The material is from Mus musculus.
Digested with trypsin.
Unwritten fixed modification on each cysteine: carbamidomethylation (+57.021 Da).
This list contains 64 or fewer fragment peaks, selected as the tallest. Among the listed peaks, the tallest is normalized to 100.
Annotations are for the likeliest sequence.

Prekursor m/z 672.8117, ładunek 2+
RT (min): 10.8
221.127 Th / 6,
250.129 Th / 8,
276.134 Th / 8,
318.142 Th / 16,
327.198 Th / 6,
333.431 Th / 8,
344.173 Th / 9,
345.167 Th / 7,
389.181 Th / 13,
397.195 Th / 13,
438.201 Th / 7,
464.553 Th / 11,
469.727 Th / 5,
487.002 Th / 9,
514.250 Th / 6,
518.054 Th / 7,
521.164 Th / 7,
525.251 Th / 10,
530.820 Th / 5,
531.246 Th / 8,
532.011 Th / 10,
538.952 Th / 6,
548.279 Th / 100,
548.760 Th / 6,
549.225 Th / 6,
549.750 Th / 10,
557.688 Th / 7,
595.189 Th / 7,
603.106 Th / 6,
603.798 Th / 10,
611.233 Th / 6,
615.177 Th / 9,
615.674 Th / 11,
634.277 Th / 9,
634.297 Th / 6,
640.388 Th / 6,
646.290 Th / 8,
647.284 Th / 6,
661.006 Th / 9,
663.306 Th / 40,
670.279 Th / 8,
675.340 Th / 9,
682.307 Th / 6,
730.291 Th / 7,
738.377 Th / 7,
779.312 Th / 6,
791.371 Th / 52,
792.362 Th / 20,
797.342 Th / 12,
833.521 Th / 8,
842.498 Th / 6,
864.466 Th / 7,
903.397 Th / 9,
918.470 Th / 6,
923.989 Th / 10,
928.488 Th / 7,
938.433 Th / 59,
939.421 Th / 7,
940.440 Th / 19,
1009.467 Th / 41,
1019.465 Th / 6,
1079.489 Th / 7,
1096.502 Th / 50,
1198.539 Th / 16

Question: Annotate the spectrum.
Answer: [(221.127, "a2"), (276.134, "internal FQ"), (318.142, "b3-H2O"), (389.181, "b4-H2O"), (548.279, "y4"), (548.760, "y9^2"), (663.306, "y5"), (791.371, "y6"), (797.342, "b7"), (938.433, "y7"), (1009.467, "y8"), (1096.502, "y9")]

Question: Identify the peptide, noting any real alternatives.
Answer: FTSAFQDPEFR
Probability: 0.99

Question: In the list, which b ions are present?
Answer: b7.

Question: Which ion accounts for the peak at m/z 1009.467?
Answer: The m/z 1009.467 peak is y8, meaning the last 8 residues (AFQDPEFR), charge 1+.